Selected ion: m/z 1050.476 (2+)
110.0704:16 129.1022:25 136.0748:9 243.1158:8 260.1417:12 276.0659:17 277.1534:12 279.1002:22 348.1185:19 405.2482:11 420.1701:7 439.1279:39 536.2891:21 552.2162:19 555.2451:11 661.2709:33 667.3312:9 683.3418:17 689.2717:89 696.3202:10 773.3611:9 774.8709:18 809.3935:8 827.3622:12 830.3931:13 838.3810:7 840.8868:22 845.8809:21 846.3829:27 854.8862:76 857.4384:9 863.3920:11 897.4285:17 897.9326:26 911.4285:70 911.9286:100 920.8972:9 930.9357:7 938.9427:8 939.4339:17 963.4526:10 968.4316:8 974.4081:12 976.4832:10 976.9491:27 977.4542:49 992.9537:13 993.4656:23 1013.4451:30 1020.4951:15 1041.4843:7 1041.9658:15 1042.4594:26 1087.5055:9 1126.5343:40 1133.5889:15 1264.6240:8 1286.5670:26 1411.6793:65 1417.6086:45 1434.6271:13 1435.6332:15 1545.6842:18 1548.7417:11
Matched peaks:
279.10: y2 +ME
555.25: y4 +YL
683.34: y5 +K
974.41: y7 +C[Carbamidomethyl]M
1087.51: y8 +L
1411.68: y11 +PNI
1548.74: y12 +H
774.87: y12(2+)
992.95: y15(2+) +C[Carbamidomethyl]YL
276.07: b2 +DC[Carbamidomethyl]
439.13: b3 +Y
552.22: b4 +L
689.27: b5 +H
1013.45: b8 +PNI
1126.53: b9 +L
1286.57: b10 +C[Carbamidomethyl]
1417.61: b11 +M
1545.68: b12 +K
773.36: b12(2+)
854.89: b13(2+) +Y
911.43: b14(2+) +L
976.95: b15(2+) +M
845.88: b13-H2O(2+)
846.38: b13-NH3(2+)
968.43: b15-NH3(2+)
1041.48: precursor-H2O(2+)
1041.97: precursor-NH3(2+)
260.14: int MK
277.15: int YL
405.25: int KYL
536.29: int MKYL
110.07: Imm-H
136.07: Imm-Y
911.93: b14(2+) 13C
977.45: b15(2+) 13C
1042.46: precursor-NH3(2+) 13C
Sequences that fit:
* DC[Carbamidomethyl]YLHPNILC[Carbamidomethyl]MKYLME	confident
Modified residues: carbamidomethylation on C2 and carbamidomethylation on C10
Theoretical neutral mass: 2098.9348 Da
Explained intensity: 72%
Bond coverage: 13 of 15
Neutral mass: 2098.937 Da

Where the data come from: Recorded for this sample: run type: standard. Fragmentation = HCD. These are synthetic peptides, not a digest.